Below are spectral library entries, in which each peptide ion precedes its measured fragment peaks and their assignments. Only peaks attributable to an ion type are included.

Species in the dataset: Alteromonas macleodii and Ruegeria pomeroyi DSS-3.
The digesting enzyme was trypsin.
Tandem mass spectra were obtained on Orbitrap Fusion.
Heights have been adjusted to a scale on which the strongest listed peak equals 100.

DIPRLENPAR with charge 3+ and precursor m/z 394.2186
158.092=6.1% (y1-NH3); 172.107=2.1% (y3²⁺); 175.119=36.1% (y1); 201.123=81.8% (a2); 229.116=4.7% (b2); 246.156=7.1% (y2); 254.161=6.4% (int PR); 326.181=3.8% (y3-NH3); 343.208=8.7% (y3); 428.243=2.7% (y7²⁺)
457.252=7.1% (y4); 467.761=2.3% (y8-H2O²⁺); 468.252=8.9% (b8²⁺); 476.769=100.0% (y8²⁺); 496.289=5.4% (int PRLE); 586.291=2.2% (y5); 610.330=13.1% (int PRLEN); 699.377=9.4% (y6)
Probability: 99%

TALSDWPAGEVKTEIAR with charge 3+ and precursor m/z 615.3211
158.092=12.2% (y1-NH3); 159.091=73.4% (W immonium); 173.092=72.4% (b2); 175.119=53.5% (y1); 226.118=10.7% (int PAG); 246.156=16.6% (y2); 298.139=10.4% (int LSD-H2O); 316.151=17.8% (int LSD); 355.160=13.4% (int PAGE); 359.241=9.9% (y3)
537.299=15.0% (y10²⁺); 585.827=100.0% (y11²⁺); 589.332=22.6% (y5); 678.865=25.4% (y12²⁺); 717.430=17.7% (y6); 779.893=17.7% (y14²⁺); 780.396=20.6% (y14²⁺+i); 945.535=10.6% (y8); 1002.556=30.1% (y9); 1073.592=25.0% (y10)
1170.648=69.1% (y11)
Probability: 99%

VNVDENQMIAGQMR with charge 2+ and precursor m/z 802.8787
175.119=17.2% (y1); 186.088=3.6% (int GQ); 186.124=17.0% (a2); 197.092=15.6% (b2-NH3); 214.118=100.0% (b2); 215.102=5.0% (int VD); 243.108=6.6% (int NQ); 245.076=8.6% (int DE); 289.133=4.9% (y2-NH3); 296.159=3.2% (b3-NH3)
306.159=12.2% (y2); 313.187=8.1% (b3); 329.146=8.4% (int NVD); 344.145=5.4% (int VDE); 359.118=4.7% (int DEN); 374.146=3.3% (int NQM); 428.214=5.4% (b4); 434.217=5.6% (y3); 458.188=11.0% (int NVDE); 487.175=4.9% (int DENQ)
491.239=41.7% (y4); 545.249=4.7% (y5-NH3); 562.276=79.7% (y5); 654.277=3.6% (b6-NH3); 675.360=45.8% (y6); 782.330=4.9% (b7-NH3); 799.355=4.5% (b7); 806.400=51.5% (y7); 917.436=6.7% (y8-NH3); 934.459=24.5% (y8)
1031.477=6.4% (y9-NH3); 1048.502=38.8% (y9); 1159.542=6.3% (y10-H2O); 1160.526=9.0% (y10-NH3); 1177.544=26.4% (y10); 1275.550=9.1% (y11-NH3); 1292.572=65.1% (y11); 1391.641=20.0% (y12)
Probability: 99%

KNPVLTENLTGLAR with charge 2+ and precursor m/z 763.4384
169.133=21.6% (int PV-CO); 175.119=12.5% (y1); 184.108=6.5% (int NP-CO); 197.128=20.6% (int PV); 212.103=8.5% (int NP); 225.135=4.4% (b2-H2O); 226.118=25.9% (b2-NH3); 243.145=20.8% (b2); 246.156=5.7% (y2); 310.212=9.8% (int PVL)
311.172=13.7% (int NPV); 416.262=6.9% (y4); 422.241=6.6% (b4-NH3); 439.267=4.5% (b4); 517.310=10.3% (y5); 630.393=5.5% (y6); 642.369=12.4% (y12²⁺); 744.437=16.3% (y7); 873.480=16.3% (y8); 896.483=5.9% (b8)
974.525=56.5% (y9); 1087.609=61.2% (y10); 1186.677=13.0% (y11); 1283.731=100.0% (y12); 1397.777=11.8% (y13)
Probability: 99%